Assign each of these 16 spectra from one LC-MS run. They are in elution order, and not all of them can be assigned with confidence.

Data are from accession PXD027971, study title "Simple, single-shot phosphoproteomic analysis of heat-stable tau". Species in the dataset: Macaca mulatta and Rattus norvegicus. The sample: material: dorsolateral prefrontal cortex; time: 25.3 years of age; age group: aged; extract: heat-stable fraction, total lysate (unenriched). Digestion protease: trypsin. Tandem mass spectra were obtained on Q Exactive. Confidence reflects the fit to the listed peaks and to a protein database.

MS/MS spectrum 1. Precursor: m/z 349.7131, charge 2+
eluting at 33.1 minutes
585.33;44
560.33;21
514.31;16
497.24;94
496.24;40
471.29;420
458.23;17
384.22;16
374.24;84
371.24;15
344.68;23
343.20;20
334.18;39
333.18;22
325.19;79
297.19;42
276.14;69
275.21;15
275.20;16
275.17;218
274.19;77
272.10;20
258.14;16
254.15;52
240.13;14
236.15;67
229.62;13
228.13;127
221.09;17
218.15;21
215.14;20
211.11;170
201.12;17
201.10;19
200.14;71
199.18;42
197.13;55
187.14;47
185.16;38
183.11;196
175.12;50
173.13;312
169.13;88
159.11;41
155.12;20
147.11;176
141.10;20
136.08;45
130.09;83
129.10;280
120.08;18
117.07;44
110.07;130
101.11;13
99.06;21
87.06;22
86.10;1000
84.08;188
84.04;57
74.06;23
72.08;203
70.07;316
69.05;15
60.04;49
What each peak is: 70.07 (imm(P)); 72.08 (imm(V)); 84.08 (imm(K-NH3)); 86.10 (imm(L/I)); 87.06 (imm(N)); 101.11 (imm(K)); 129.10 (y1-H2O+); 130.09 (y1-NH3+); 147.11 (y1+); 169.13 (internal PV-CO); 197.13 (internal PV); 200.14 (a2+); 201.12 (y2-NH3+); 211.11 (b2-NH3+); 218.15 (y2+); 228.13 (b2+); 236.15 (y5++); 254.15 (internal PVG); 258.14 (y3-NH3+); 275.17 (y3+); 297.19 (a3+); 325.19 (b3+); 374.24 (y4+); 471.29 (y5+); 585.33 (y6+)
Candidate: LNPVGAK 0.99
Intensity explained: 68%
Bonds covered: 6 of 6

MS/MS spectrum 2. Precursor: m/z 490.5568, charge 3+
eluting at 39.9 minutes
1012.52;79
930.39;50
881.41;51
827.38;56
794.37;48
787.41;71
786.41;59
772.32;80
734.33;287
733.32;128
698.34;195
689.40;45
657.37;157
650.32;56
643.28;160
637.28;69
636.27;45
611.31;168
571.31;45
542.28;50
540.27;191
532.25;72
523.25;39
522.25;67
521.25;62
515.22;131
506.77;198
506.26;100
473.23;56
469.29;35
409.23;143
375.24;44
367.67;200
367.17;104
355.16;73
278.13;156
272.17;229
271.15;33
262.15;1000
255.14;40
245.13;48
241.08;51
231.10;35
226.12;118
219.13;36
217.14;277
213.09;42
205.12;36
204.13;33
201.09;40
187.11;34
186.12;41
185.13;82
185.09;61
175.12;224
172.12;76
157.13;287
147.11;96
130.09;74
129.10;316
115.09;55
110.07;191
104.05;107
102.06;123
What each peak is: 102.06 (imm(E)); 104.05 (imm(M)); 110.07 (imm(H)); 175.12 (y1+); 205.12 (y3++); 255.14 (y2-NH3+); 271.15 (b2+); 272.17 (y2+); 409.23 (y3+); 515.22 (b4+); 523.25 (y4-NH3+); 540.27 (y4+); 611.31 (y5+); 643.28 (b5+); 698.34 (y6+); 772.32 (b6+); 827.38 (y7+); 930.39 (b8+)
Candidate: NRDEQESAMHPR 0.99
Intensity explained: 30%
Bonds covered: 9 of 11

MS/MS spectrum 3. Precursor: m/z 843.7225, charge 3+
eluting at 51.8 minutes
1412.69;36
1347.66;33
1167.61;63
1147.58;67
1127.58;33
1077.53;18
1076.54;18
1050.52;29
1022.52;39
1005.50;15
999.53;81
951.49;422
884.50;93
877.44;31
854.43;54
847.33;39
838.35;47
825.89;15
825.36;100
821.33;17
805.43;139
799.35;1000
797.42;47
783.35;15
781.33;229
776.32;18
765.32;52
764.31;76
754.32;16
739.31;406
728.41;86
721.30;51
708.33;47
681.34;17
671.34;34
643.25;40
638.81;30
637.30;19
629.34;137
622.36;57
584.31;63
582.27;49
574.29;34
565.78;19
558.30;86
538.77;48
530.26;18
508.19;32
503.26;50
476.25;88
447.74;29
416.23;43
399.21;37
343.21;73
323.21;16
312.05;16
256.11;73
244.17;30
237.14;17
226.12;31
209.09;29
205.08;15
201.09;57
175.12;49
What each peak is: 175.12 (y1+); 343.21 (y3+); 558.30 (y5+); 629.34 (y6+); 728.41 (y7+); 884.50 (y9+); 999.53 (y10+); 1127.58 (y11+); 1412.69 (y14+)
Candidate: S[Phospho]SDAYKKAWGNNQDGVVASQPAR 0.70; or SSDAY[Phospho]KKAWGNNQDGVVASQPAR 0.10; or SS[Phospho]DAYKKAWGNNQDGVVASQPAR 0.05
The site of the modification is ambiguous.

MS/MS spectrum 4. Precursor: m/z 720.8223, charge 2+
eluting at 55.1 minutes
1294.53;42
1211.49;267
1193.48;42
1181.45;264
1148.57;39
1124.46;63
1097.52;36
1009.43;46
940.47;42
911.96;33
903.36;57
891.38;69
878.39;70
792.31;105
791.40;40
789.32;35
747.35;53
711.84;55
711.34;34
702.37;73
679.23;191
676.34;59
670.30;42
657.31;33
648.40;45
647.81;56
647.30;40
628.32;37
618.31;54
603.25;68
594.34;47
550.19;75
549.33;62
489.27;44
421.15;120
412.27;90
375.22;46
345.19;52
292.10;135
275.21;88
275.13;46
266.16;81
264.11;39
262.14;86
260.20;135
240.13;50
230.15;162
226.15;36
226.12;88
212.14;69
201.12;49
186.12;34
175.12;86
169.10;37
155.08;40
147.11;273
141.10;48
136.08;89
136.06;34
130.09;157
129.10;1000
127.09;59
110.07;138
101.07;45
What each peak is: 129.10 (y1-H2O+); 130.09 (y1-NH3+); 147.11 (y1+); 212.14 (b2-H2O+); 230.15 (b2+); 262.14 (y2+); 375.22 (y3+); 489.27 (y4+); 618.31 (y5+); 670.30 (y11++); 747.35 (y6+); 878.39 (y7+); 1009.43 (y8+); 1124.46 (y9+); 1193.48 (y10-H2O+); 1211.49 (y10+); 1294.53 (b11+)
Candidate: TKSDMMEENIDK 0.99
Intensity explained: 44%
Bonds covered: 11 of 11
Apparently also in the isolation window: MRAEDGENYDIK [z=2] - 260.20 (y2+); 603.25 (b5+); 789.32 (b7+); 903.36 (b8+); 1181.45 (b10+)

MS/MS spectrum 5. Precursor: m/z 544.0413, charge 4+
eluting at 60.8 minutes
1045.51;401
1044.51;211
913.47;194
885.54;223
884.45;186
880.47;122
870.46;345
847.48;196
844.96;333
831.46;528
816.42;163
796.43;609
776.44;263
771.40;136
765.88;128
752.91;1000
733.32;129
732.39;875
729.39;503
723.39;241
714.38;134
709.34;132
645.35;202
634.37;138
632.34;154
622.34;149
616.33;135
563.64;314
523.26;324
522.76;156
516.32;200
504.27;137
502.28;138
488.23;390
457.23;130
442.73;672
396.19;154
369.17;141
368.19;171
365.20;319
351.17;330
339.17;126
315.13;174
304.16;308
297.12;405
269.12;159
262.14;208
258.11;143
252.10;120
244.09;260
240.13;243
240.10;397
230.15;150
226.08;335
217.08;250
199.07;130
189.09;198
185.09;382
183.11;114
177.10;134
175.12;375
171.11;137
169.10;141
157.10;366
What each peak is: 175.12 (y1+); 226.08 (b2-H2O+); 240.13 (internal APA); 244.09 (b2+); 297.12 (b3-H2O+); 304.16 (y2+); 315.13 (b3+); 365.20 (y6++); 396.19 (b4-H2O+); 502.28 (y14+++); 563.64 (y16+++); 632.34 (y5+); 729.39 (y6+); 752.91 (y14++); 796.43 (y15++); 816.42 (y7+); 844.96 (y16++); 880.47 (y17++); 913.47 (y8+)
Candidate: ENAVAPSPVRAPAPSPAKEER 0.99
Intensity explained: 37%
Bonds covered: 12 of 20

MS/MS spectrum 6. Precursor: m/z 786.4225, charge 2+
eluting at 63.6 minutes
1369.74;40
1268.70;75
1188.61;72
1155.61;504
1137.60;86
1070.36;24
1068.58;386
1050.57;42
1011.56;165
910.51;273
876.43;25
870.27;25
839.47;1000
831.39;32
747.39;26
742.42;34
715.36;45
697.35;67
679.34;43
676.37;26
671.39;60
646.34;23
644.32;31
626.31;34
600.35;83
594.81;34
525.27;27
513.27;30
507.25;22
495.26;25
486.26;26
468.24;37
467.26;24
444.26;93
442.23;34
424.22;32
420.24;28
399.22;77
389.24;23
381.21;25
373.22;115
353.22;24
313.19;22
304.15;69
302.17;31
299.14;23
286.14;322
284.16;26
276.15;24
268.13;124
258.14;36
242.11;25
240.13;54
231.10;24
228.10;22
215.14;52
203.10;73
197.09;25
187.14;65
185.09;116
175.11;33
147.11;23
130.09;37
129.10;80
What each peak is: 175.11 (a2+); 185.09 (b2-H2O+); 187.14 (internal TL-CO); 203.10 (b2+); 215.14 (internal TL); 240.13 (internal APA); 258.14 (internal LSG); 276.15 (a3+); 284.16 (internal TLS-H2O); 286.14 (b3-H2O+); 302.17 (internal TLS); 304.15 (b3+); 373.22 (y3+); 399.22 (b4-H2O+); 420.24 (y9++); 444.26 (y4+); 467.26 (internal PAAGVA); 486.26 (b5-H2O+); 600.35 (y6+); 644.32 (b7-H2O+); 671.39 (y7+); 676.37 (y15-H2O++); 715.36 (b8-H2O+); 742.42 (y8+); 839.47 (y9+); 910.51 (y10+); 1011.56 (y11+); 1050.57 (y12-H2O+); 1068.58 (y12+); 1137.60 (y13-H2O+); 1155.61 (y13+); 1268.70 (y14+); 1369.74 (y15+)
Candidate: TTTLSGTAPAAGVAPTR 0.99
Intensity explained: 79%
Bonds covered: 12 of 16

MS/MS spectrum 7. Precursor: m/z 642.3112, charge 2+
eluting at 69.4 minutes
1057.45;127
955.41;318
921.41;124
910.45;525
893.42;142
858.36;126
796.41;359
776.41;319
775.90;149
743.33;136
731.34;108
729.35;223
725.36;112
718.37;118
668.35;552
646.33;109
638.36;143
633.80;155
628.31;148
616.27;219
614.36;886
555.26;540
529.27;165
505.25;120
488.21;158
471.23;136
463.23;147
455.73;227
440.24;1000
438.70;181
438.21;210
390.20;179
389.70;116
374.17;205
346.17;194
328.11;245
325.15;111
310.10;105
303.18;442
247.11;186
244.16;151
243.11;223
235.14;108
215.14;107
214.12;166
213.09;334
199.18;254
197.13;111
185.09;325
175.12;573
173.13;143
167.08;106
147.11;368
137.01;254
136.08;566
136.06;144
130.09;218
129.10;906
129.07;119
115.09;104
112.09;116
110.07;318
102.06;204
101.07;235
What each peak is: 101.07 (imm(Q)); 110.07 (imm(H)); 112.09 (imm(R-NH3)); 129.07 (internal GA); 136.08 (imm(Y)); 175.12 (y1+); 214.12 (internal VN); 243.11 (internal NQ); 247.11 (a2+); 303.18 (y3+); 346.17 (a3+); 374.17 (b3+); 389.70 (y7-H2O++); 390.20 (y7-NH3++); 440.24 (y4+); 455.73 (y8++); 488.21 (b4+); 555.26 (y5+); 616.27 (b5+); 633.80 (parent-NH3++); 668.35 (y6+); 729.35 (b6+); 796.41 (y7+); 893.42 (y8-NH3+); 910.45 (y8+)
Candidate: [Gln->pyro-Glu]-QYVNQLDHGAR 0.99
Intensity explained: 49%
Bonds covered: 7 of 10

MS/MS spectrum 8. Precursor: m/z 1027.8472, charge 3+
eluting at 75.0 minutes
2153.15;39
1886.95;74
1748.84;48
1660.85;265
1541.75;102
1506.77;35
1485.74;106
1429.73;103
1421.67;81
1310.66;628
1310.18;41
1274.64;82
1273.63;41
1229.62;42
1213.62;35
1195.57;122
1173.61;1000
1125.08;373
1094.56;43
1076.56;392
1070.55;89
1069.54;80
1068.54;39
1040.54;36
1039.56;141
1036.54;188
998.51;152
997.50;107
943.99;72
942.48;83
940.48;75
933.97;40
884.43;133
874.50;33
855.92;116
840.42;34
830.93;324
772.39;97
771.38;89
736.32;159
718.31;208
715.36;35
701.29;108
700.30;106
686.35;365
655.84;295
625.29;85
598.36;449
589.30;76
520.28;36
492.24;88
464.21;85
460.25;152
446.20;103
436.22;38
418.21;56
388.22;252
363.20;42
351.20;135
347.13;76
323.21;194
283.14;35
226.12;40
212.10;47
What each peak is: 226.12 (internal QP); 347.13 (b4-H2O+); 351.20 (internal PGPV); 363.20 (internal PPPA); 436.22 (a5+); 446.20 (b5-H2O+); 460.25 (internal PPPPA); 464.21 (b5+); 492.24 (internal PPAPE); 520.28 (y9++); 589.30 (internal PPPAPE); 598.36 (y5+); 655.84 (y12++); 718.31 (b8-H2O+); 736.32 (b8+); 830.93 (y16++); 943.99 (y18++); 1039.56 (y9+); 1076.56 (y21++); 1125.08 (y22++); 1173.61 (y23++); 1195.57 (b13+); 1213.62 (y11+); 1310.66 (y12+); 1421.67 (b15+); 1506.77 (y14+); 1660.85 (y16+); 1886.95 (y18+)
Candidate: YGGSVGSQPPPPAPEPGPVPSSPSQEPPTKR 0.90
Intensity explained: 62%
Bonds covered: 11 of 30

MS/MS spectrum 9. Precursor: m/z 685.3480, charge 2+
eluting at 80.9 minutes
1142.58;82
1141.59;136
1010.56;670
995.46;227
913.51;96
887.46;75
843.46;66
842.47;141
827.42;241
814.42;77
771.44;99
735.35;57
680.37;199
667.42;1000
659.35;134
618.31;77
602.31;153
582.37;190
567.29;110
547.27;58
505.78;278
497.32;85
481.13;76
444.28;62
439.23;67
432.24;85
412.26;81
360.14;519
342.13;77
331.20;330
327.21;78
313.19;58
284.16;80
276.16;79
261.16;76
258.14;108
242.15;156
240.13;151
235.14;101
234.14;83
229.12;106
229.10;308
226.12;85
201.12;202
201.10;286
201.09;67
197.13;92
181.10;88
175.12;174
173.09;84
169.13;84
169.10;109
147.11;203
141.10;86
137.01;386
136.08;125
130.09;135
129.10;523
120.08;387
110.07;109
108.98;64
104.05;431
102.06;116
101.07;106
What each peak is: 101.07 (imm(Q)); 104.05 (imm(M)); 129.10 (y1-H2O+); 130.09 (y1-NH3+); 147.11 (y1+); 201.10 (a2+); 229.10 (b2+); 234.14 (y2+); 240.13 (internal PAA); 313.19 (y3-H2O+); 331.20 (y3+); 342.13 (b3-H2O+); 360.14 (b3+); 439.23 (internal PAAAQ); 444.28 (y4+); 505.78 (y10++); 567.29 (internal PAAAQQ); 842.47 (y8+); 913.51 (y9+); 1010.56 (y10+); 1141.59 (y11+)
Candidate: MPMPAAAQQLPSK 0.90
Intensity explained: 44%
Bonds covered: 8 of 12

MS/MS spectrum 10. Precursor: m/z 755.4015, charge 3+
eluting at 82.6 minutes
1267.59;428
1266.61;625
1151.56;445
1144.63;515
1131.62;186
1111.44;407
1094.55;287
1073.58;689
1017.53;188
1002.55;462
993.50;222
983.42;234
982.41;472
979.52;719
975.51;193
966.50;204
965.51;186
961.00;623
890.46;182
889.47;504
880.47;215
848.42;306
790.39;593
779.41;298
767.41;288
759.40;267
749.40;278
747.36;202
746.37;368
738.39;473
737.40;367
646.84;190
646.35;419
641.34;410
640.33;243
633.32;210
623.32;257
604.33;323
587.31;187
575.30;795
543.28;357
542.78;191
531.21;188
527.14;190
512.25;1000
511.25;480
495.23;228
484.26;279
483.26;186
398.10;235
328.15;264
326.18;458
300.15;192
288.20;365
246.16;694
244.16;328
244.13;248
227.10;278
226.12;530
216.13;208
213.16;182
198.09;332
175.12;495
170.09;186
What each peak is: 198.09 (b2-H2O+); 326.18 (b3-H2O+); 328.15 (internal PET); 483.26 (b9-H2O++); 575.30 (y5+); 587.31 (b11-H2O++); 640.33 (internal PGEDLK); 641.34 (y12++); 749.40 (parent-H2O+++); 790.39 (y7+); 889.47 (y8+); 961.00 (y18++); 965.51 (b9-H2O+); 966.50 (b9-H2O+ iso1); 1002.55 (y9+); 1073.58 (y10+); 1144.63 (y11+)
Candidate: QSKPGEDLKHAALVSQPETTK 0.90
Intensity explained: 31%
Bonds covered: 8 of 20

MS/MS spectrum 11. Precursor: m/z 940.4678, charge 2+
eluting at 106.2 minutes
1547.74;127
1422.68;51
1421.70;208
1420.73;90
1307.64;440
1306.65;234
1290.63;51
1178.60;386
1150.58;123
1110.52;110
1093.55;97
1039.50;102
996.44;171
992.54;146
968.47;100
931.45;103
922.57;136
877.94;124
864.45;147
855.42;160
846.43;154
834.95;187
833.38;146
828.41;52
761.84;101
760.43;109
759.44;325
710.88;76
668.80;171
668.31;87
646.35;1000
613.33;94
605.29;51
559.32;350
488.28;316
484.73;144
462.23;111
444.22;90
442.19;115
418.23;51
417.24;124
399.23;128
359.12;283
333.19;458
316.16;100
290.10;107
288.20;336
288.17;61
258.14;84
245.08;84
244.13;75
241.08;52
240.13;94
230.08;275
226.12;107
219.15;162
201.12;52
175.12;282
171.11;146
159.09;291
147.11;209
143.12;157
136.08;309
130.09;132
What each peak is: 130.09 (y1-NH3+); 143.12 (a2+); 147.11 (y1+); 159.09 (imm(W)); 171.11 (b2+); 240.13 (b3-H2O+); 258.14 (b3+); 290.10 (internal SSD); 316.16 (y2-NH3+); 333.19 (y2+); 418.23 (internal KTTS); 442.19 (b5-H2O+); 444.22 (y3-H2O+); 462.23 (y3+); 710.88 (y12++); 846.43 (y7-H2O+); 855.42 (y15++); 864.45 (y7+); 931.45 (parent-H2O++); 992.54 (y8+); 1178.60 (y10+); 1290.63 (y11-NH3+); 1307.64 (y11+); 1420.73 (y12+); 1547.74 (b15+)
Candidate: GLSSDLEGEKTTSLEWK 0.99
Intensity explained: 37%
Bonds covered: 10 of 16

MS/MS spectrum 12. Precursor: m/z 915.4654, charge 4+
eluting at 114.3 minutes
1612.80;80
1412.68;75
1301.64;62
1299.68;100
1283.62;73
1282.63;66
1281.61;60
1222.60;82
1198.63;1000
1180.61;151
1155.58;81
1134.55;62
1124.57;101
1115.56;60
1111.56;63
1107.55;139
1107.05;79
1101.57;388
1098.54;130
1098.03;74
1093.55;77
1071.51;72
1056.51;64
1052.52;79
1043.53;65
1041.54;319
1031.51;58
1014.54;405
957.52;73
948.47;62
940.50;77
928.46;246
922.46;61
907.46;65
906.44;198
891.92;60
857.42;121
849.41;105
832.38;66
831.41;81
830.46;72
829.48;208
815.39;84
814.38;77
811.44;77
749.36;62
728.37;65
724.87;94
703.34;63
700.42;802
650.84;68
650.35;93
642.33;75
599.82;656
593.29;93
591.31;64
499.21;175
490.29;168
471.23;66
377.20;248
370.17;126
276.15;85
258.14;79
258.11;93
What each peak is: 258.11 (internal QE); 258.14 (y2-H2O+); 276.15 (y2+); 370.17 (internal PSGQ); 377.20 (y3+); 490.29 (y4+); 499.21 (internal PSGQE); 591.31 (y11-NH3++); 599.82 (y11++); 642.33 (b11++); 700.42 (y6+); 728.37 (b6+); 857.42 (b7+); 928.46 (b8+); 940.50 (y8-NH3+); 957.52 (y8+); 1014.54 (y9+); 1041.54 (b9+); 1098.03 (b19-H2O++); 1098.54 (b19-NH3++); 1101.57 (y10+); 1107.05 (b19++); 1107.55 (b19++ iso1); 1115.56 (y20-NH3++); 1155.58 (b10+); 1180.61 (y11-H2O+); 1198.63 (y11+); 1222.60 (b21-NH3++); 1299.68 (y12+); 1412.68 (b12+); 1612.80 (b14+)
Candidate: VLEEEKEAINQETVQQKDTFTPSGQEPILTEK 0.99
Intensity explained: 70%
Bonds covered: 18 of 31

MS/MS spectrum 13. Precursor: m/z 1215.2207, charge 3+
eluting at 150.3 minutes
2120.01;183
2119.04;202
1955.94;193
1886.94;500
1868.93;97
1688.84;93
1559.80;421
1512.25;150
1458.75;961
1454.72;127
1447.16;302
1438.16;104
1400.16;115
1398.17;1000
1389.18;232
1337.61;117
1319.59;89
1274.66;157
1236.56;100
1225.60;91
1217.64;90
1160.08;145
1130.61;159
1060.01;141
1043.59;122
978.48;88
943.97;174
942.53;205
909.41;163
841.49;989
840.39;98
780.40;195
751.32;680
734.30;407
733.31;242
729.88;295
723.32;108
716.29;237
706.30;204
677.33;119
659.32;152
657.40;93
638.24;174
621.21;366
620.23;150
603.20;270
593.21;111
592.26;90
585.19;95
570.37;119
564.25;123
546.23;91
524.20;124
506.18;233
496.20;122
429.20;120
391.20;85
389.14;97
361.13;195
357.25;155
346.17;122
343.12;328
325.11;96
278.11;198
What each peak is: 278.11 (internal YN); 343.12 (b4-H2O+); 346.17 (internal PTF); 357.25 (y3+); 361.13 (b4+); 391.20 (internal YNL); 429.20 (internal PTET); 496.20 (a5+); 506.18 (b5-H2O+); 524.20 (b5+); 564.25 (internal PTFMS); 570.37 (y5+); 620.23 (b6-H2O+); 621.21 (b6-NH3+); 638.24 (b6+); 657.40 (y6+); 677.33 (internal PTFMSL); 723.32 (a7+); 729.88 (y15++); 733.31 (b7-H2O+); 734.30 (b7-NH3+); 751.32 (b7+); 780.40 (y16++); 841.49 (y8+); 942.53 (y9+); 943.97 (y19++); 978.48 (y20-H3PO4++); 1043.59 (y10+); 1060.01 (y21-H3PO4++); 1130.61 (y11+); 1160.08 (y23-H3PO4++); 1217.64 (y12+); 1225.60 (y24-H3PO4++); 1274.66 (y13+); 1398.17 (y27-H3PO4++); 1438.16 (y27-H2O++); 1447.16 (y27++); 1454.72 (y28-H3PO4++); 1458.75 (y15+); 1559.80 (y16+); 1688.84 (y17+); 1868.93 (y19-H2O+); 1886.94 (y19+); 1955.94 (y20-H3PO4+); 2119.04 (y21-H3PO4+)
Candidate: SGSEYNLPTFMSLYS[Phospho]PTETPSGSSTTPSSGRPLK 0.99
Intensity explained: 81%
Bonds covered: 17 of 33

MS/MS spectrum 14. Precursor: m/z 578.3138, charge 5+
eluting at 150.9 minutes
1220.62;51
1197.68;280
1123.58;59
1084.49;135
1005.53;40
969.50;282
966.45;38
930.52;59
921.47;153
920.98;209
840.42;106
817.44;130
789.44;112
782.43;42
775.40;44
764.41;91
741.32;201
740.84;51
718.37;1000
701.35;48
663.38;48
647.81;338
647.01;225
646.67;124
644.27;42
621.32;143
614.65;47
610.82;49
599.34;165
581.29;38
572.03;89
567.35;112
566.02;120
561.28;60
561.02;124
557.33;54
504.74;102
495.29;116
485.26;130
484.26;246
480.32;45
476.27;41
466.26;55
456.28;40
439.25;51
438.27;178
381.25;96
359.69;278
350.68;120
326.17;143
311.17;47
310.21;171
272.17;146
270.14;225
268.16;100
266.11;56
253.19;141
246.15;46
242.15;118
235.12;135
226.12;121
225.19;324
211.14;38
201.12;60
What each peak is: 201.12 (internal SL); 211.14 (internal LP); 226.12 (internal GPA); 235.12 (internal HP); 242.15 (internal LQ); 246.15 (y2+); 268.16 (internal PGL); 270.14 (b3-H2O+); 310.21 (internal LPV); 311.17 (y5++); 350.68 (y6-H2O++); 359.69 (y6++); 381.25 (internal PGLL); 438.27 (internal PVLQ); 466.26 (b5-H2O+); 480.32 (internal PGLLV); 484.26 (y4+); 495.29 (internal PVLQG); 599.34 (y11++); 621.32 (y5+); 646.67 (y18+++); 647.01 (y18+++ iso1); 701.35 (y6-NH3+); 718.37 (y6+); 764.41 (b8-H2O+); 782.43 (b8+); 817.44 (y7+); 840.42 (y15-NH3++); 920.98 (y17++); 930.52 (y8+); 969.50 (y18++); 1197.68 (y11+)
Candidate: SSLPVLQGPAPSGFSQHPGLLVPHTHAR 0.90
Intensity explained: 62%
Bonds covered: 10 of 27

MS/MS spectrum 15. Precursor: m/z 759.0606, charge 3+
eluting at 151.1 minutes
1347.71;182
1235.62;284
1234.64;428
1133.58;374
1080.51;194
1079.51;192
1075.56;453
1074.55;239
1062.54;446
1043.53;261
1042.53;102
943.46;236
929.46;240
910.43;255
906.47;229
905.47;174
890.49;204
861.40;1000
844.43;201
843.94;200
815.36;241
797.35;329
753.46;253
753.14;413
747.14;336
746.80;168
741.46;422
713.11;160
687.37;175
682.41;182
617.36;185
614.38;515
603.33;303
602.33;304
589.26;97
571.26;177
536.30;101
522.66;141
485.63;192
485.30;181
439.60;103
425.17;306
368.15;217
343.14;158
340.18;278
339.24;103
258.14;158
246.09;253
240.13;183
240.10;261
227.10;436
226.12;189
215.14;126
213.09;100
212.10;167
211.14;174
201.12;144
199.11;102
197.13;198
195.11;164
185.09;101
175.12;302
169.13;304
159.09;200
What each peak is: 240.10 (b2-NH3+); 258.14 (y2-H2O+); 339.24 (internal PLK); 340.18 (internal PEI); 368.15 (b3-NH3+); 425.17 (b4-NH3+); 571.26 (b5-H2O+); 589.26 (b5+); 614.38 (y5+); 797.35 (b7-H2O+); 815.36 (b7+); 843.94 (y15++); 890.49 (y7+); 910.43 (b8-H2O+); 1062.54 (y9+); 1133.58 (y10+); 1234.64 (y11+); 1347.71 (y12+)
Candidate: QQQGFPEILTAGDFEPLKEK 0.90
Intensity explained: 31%
Bonds covered: 8 of 19

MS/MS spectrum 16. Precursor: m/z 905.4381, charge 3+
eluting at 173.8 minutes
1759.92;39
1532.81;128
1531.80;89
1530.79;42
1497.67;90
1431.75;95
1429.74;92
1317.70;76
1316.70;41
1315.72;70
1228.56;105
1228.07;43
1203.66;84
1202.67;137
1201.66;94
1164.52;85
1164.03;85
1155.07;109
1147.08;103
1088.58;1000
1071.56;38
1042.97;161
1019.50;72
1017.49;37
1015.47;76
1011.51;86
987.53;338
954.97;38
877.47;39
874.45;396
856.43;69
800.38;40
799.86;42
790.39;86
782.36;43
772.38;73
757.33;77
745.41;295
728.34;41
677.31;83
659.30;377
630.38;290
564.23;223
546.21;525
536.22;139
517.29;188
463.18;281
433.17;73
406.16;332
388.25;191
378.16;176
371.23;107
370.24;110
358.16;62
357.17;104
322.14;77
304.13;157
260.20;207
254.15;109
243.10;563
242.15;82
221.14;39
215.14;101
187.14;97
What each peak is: 260.20 (y2+); 357.17 (internal LQD); 358.16 (internal LED); 370.24 (y3-H2O+); 371.23 (y3-NH3+); 388.25 (y3+); 517.29 (y4+); 630.38 (y5+); 745.41 (y6+); 856.43 (y7-H2O+); 874.45 (y7+); 987.53 (y8+); 1071.56 (y9-NH3+); 1088.58 (y9+); 1201.66 (y10+); 1202.67 (y10+ iso1); 1315.72 (y11+); 1429.74 (y12+); 1530.79 (y13+)
Candidate: AEYGT[Phospho]LLQDLTNNITLEDLEQLK 0.60; or AEY[Phospho]GTLLQDLTNNITLEDLEQLK 0.25
The site of the modification is ambiguous.